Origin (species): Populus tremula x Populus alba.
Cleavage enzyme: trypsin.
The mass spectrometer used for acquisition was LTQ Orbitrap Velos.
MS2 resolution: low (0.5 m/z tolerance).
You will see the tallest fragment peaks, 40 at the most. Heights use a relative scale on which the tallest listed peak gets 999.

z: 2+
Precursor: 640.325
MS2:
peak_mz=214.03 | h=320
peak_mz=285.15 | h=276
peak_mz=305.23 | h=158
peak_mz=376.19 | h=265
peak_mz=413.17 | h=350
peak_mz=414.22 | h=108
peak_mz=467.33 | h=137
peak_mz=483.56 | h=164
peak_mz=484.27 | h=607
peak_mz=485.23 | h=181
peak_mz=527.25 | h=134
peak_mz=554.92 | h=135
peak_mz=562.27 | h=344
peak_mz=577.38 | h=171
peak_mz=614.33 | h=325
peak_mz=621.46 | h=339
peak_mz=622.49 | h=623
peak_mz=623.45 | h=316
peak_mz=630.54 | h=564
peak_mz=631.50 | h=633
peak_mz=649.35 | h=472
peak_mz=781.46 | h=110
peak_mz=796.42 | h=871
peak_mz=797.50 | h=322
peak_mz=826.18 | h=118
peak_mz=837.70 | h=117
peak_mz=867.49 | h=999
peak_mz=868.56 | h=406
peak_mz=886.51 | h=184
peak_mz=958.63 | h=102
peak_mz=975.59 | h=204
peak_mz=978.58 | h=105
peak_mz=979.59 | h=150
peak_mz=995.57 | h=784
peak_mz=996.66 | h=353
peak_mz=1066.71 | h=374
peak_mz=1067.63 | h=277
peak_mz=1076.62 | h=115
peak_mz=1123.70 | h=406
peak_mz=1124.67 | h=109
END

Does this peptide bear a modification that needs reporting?
Yes, record carbamidomethylation on the N-terminus.

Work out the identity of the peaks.
305.23  y3 +TGK
376.19  y4 +A
562.27  y5 +W
649.35  y6 +S
796.42  y7 +F
867.49  y8 +A
995.57  y9 +Q
1066.71  y10 +A
1123.70  y11 +G
214.03  b2 +(cam)-VG
285.15  b3 +A
413.17  b4 +Q
484.27  b5 +A
975.59  b9
1076.62  b10 +T
978.58  y9-NH3
467.33  b5-NH3
886.51  b8-H2O
631.50  p-H2O^2
414.22  b4 iso1
485.23  b5 iso1
797.50  y7 iso1
868.56  y8 iso1
996.66  y9 iso1
1067.63  y10 iso1
1124.67  y11 iso1

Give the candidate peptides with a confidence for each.
(cam)-VGAQAFSWATGK (very likely)

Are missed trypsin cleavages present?
No missed cleavages.

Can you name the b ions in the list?
b2, b3, b4, b5, b9 and b10.